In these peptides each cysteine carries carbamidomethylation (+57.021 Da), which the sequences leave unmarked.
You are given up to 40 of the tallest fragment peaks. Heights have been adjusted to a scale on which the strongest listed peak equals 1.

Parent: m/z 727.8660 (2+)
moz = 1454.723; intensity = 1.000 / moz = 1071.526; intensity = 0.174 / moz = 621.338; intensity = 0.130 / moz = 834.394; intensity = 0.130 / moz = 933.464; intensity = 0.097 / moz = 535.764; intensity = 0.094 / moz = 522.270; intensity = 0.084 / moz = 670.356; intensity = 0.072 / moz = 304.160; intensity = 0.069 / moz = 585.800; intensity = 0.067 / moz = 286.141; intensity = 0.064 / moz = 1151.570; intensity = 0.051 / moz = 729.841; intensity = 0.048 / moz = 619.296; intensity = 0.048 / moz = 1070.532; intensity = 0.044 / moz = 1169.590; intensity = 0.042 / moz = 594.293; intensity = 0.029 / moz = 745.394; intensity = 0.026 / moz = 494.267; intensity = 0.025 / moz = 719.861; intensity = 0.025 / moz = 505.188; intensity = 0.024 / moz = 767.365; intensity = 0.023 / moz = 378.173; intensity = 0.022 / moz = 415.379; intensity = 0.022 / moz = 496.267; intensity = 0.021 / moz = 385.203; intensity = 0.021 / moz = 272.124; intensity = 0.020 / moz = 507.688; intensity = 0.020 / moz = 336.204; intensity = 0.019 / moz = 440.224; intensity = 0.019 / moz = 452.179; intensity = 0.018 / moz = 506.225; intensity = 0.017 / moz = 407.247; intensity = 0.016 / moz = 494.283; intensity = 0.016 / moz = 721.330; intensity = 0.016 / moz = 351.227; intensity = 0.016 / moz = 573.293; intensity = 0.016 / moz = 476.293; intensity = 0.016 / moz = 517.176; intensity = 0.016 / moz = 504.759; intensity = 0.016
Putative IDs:
1. DGLVHVSQISN[Deamidated]ER [99%]
Modified residues: deamidation on N11; Molecular formula: C60H99N19O23; Protein match: Polyribonucleotide nucleotidyltransferase (pnp, B8GWZ0); Residues: 648-660; Species: Caulobacter vibrioides; Neutral mass: 1453.717 Da; Order taken from the database: G2-L3, S7-Q8, S10-N11, E12-R13
Annotation: y2 at 304.160 | y4 at 506.225 | y5 at 619.296 | y7 at 834.394 | y8 at 933.464 | y9 at 1070.532 | y9^2 at 535.764 | y10 at 1169.590 | y12^2 at 670.356 | b3 at 286.141 | b4 at 385.203 | b5 at 522.270 | b6 at 621.338 | b11 at 1151.570 | precursor at 1454.723 | internal VHV at 336.204

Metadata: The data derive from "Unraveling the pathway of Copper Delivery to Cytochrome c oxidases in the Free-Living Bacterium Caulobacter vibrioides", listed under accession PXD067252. The biological material was derived from Caulobacter vibrioides NA1000. Conditions of this sample: strain: NA1000; material: whole cells. Protease for the digest: trypsin. What were the spectra measured on? timsTOF Pro.